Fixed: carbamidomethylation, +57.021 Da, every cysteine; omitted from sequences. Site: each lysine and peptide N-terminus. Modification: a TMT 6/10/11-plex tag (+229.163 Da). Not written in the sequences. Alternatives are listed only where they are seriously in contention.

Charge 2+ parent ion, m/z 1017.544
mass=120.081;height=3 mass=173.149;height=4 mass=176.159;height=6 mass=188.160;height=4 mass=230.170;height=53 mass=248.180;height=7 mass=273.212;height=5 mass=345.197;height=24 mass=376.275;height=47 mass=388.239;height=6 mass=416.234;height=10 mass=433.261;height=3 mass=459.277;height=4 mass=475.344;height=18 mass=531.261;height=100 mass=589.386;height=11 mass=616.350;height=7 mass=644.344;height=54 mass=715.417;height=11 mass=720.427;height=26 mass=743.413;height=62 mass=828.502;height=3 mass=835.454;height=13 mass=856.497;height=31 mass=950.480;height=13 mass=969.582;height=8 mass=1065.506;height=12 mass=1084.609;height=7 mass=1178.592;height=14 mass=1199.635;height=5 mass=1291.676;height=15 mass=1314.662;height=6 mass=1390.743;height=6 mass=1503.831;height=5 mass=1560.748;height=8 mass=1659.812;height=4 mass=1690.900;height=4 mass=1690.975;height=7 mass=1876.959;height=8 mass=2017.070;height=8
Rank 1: DADLVILDDDMNVK, 99%
Molecular formula: C82[13C]8H150N18[15N]2O30S
Monoisotopic mass: 2033.0757 Da
Matched intensity: 89%
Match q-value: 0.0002
Observed mass: 2033.073 Da
Order not shown by the fragments: none
Fragment matches:
mass=120.081;height=3 [?] mass=173.149;height=4 [?] mass=176.159;height=6 [?] mass=188.160;height=4 [?] mass=230.170;height=53 [whole tag] mass=248.180;height=7 [?] mass=273.212;height=5 [?] mass=345.197;height=24 [b1] mass=376.275;height=47 [y1] mass=388.239;height=6 [a2] mass=416.234;height=10 [b2] mass=433.261;height=3 [?] mass=459.277;height=4 [?] mass=475.344;height=18 [y2] mass=531.261;height=100 [b3] mass=589.386;height=11 [y3] mass=616.350;height=7 [a4] mass=644.344;height=54 [b4] mass=715.417;height=11 [a5] mass=720.427;height=26 [y4] mass=743.413;height=62 [b5] mass=828.502;height=3 [a6] mass=835.454;height=13 [y5] mass=856.497;height=31 [b6] mass=950.480;height=13 [y6] mass=969.582;height=8 [b7] mass=1065.506;height=12 [y7] mass=1084.609;height=7 [b8] mass=1178.592;height=14 [y8] mass=1199.635;height=5 [b9] mass=1291.676;height=15 [y9] mass=1314.662;height=6 [b10] mass=1390.743;height=6 [y10] mass=1503.831;height=5 [y11] mass=1560.748;height=8 [?] mass=1659.812;height=4 [?] mass=1690.900;height=4 [?] mass=1690.975;height=7 [?] mass=1876.959;height=8 [?] mass=2017.070;height=8 [?]

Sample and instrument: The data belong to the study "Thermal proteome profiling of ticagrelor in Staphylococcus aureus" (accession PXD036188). Sample organism: Staphylococcus aureus. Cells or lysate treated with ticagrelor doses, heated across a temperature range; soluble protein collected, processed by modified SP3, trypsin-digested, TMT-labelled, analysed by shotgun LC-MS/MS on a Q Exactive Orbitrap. Sample conditions: tmt mix: ticagrelor doses and temperatures (2D thermal proteome profiling). Enzymatic digestion was performed using trypsin. Spectra from Q Exactive.